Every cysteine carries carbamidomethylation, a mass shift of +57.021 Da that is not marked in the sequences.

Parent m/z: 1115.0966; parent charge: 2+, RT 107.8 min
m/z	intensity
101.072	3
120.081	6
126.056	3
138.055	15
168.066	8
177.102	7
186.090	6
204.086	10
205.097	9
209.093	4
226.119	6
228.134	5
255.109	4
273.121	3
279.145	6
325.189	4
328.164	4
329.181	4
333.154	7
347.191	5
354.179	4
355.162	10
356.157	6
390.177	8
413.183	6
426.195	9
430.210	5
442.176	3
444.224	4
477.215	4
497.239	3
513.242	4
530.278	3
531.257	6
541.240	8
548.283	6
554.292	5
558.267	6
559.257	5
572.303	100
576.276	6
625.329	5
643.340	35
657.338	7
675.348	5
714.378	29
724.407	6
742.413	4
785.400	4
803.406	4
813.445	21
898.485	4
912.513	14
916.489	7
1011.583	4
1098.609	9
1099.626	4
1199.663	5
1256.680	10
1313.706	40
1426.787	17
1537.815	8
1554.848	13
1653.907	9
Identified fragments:
immonium Q	101.07
immonium F	120.08
a2	177.10
b2	205.10
internal PQ	226.12
internal VQ	228.13
internal GQS-H2O	255.11
internal GQS	273.12
y3-H2O	329.18
internal FGQ	333.15
y3	347.19
internal PQE	355.16
b4	390.18
internal APQE	426.20
a6	548.28
y5-H2O	554.29
b6-H2O	558.27
y5	572.30
b6	576.28
y6-H2O	625.33
y6	643.34
b7-H2O	657.34
b7	675.35
y7	714.38
b8-H2O	785.40
b8	803.41
y8	813.45
b9-H2O	898.49
y9	912.51
b9	916.49
y10	1011.58
y11	1098.61
y12	1199.66
y13	1256.68
y14	1313.71
y15	1426.79
y16-NH3	1537.82
y16	1554.85
y17	1653.91
Possible sequences:
1. GFGQSVVQLGGTSVVVAAPQEAK (prob. 99%)
Molecular formula: C98H161N27O32
Monoisotopic mass: 2228.1801 Da
Intensity explained: 77%
Backbone bonds with an ion: 16 of 22
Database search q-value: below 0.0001
Measured neutral mass: 2228.179 Da

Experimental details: The sample was prepared from Mus musculus. Sample details: genotype: wild type; material: spleen; extract: integral membrane fraction (carbonate-extracted); time: adult. Digestion enzyme: trypsin.